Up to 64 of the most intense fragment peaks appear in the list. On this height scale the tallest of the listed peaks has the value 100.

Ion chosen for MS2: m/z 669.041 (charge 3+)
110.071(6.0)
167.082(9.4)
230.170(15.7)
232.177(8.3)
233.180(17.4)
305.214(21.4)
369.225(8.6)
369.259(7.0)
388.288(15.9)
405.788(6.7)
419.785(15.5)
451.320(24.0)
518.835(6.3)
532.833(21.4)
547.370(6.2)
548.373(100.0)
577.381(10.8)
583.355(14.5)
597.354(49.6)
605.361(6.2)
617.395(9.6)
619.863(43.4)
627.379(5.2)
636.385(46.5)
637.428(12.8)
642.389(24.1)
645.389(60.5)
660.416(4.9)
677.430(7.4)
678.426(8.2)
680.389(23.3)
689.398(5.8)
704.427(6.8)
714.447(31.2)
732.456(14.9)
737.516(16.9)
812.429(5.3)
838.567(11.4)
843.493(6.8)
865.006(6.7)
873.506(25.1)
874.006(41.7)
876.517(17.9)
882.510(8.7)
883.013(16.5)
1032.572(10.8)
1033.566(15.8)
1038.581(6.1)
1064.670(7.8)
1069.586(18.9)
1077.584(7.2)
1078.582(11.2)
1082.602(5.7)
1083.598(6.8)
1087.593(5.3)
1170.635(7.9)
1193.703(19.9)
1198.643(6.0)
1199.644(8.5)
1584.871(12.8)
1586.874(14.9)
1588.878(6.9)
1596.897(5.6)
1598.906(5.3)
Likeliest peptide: (+304.21)-K(+304.21)TPEEPS(+79.97)PK(+304.21)
Reliability: probable, 90%
Also possible: none close
Modifications: a TMTpro tag on the N-terminus, a TMTpro tag on K1, phosphorylation on S7 and a TMTpro tag on K9
Molecular formula: C68[13C]21H149N14[15N]6O28P
Matched intensity: 43%
Bonds covered: 6 of 8
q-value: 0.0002
From protein: GDP-fucose transporter 1 (SLC35C1, Q96A29)
Residues: 347-355
Residues the ladder does not order: P3-E4, P6-S7
Ion assignments: intact tag = 305.214; b1^2 = 369.259; b2^2 = 419.785; y1 = 451.320; b4^2 = 532.833; y2 = 548.373; b5^2 = 597.354; y3-H3PO4 = 617.395; p-H3PO4^3 = 636.385; b7-H3PO4^2 = 680.389; y4-H3PO4 = 714.447; b1 = 737.516; y4 = 812.429; b2 = 838.567; y5-H3PO4 = 843.493; y7-H3PO4 = 1069.586; y8-H3PO4 = 1170.635; b5 = 1193.703

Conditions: Sample organism: Homo sapiens. Experimental condition: strain: HEC-50B; material: cells; time: 12 days culture; extract: phosphopeptides (Fe-NTA enrichment); mixed conditions: wild type and MAPK14 knockout, 2D monolayer and 3D spheroid; fraction: 4. Enzyme: trypsin. The measurements used Orbitrap Exploris 480 as the mass spectrometer and HCD for fragmentation.